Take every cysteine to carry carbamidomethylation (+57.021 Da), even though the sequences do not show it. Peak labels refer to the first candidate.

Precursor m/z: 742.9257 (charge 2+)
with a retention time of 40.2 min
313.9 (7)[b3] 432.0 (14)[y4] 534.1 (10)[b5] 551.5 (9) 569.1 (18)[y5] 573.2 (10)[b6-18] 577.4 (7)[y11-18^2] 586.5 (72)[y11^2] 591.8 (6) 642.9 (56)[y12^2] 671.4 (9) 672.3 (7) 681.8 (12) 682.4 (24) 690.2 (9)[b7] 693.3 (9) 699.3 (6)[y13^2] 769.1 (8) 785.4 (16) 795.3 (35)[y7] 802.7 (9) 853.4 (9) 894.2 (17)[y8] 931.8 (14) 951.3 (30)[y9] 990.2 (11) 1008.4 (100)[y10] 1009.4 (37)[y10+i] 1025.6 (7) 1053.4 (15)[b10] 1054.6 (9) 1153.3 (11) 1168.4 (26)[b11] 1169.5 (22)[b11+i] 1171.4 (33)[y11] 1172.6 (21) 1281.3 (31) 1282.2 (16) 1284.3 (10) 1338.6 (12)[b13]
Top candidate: SLLYGGVILHDIGK
Est. probability: 99%
Elemental formula: C69H113N17O19
Bond coverage: 11 of 13
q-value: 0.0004
From protein: 3'-5' exoribonuclease (C8U37_10135, A0A2T5IQV4)
Location: 184-197
Stretches of unproven order: I12-G13

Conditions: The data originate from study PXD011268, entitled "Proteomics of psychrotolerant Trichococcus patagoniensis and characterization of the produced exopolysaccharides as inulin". The specimen is from Trichococcus patagoniensis. The proteins had been digested by trypsin. Setup: LTQ Orbitrap, CID. Fragment masses are of low resolution, good to about 0.5 m/z.